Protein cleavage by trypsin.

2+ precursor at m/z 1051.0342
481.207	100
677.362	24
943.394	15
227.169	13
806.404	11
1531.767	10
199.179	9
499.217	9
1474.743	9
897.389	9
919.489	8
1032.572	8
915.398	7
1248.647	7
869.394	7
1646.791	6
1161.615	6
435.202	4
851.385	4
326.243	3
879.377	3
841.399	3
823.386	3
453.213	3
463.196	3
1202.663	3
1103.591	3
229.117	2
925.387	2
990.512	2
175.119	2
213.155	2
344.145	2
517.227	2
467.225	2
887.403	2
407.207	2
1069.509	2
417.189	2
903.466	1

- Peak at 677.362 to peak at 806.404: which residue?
  Between the peaks lies a gap of 129.042, matching glutamate (E), for which the residue mass is 129.043.

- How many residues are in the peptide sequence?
  18 amino acid residues.

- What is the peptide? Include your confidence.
  IIVEDGPESELLEPLYER
How sure: 99%

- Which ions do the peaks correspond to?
  175.12 = y1 | 467.23 = y3 | 677.36 = y5 | 806.40 = y6 | 919.49 = y7 | 1032.57 = y8 | 1161.62 = y9 | 1248.65 = y10 | 1474.74 = y12 | 1531.77 = y13 | 1646.79 = y14 | 326.24 = b3 | 1069.51 = b10 | 199.18 = a2 | 344.15 = int(VED)

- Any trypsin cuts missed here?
  None.

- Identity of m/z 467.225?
  m/z 467.225 is identified as y3, representing the last 3 residues (YER), charge 1+.

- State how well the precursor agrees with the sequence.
  Against the calculated m/z of 1051.0386, the error is -4.2 ppm.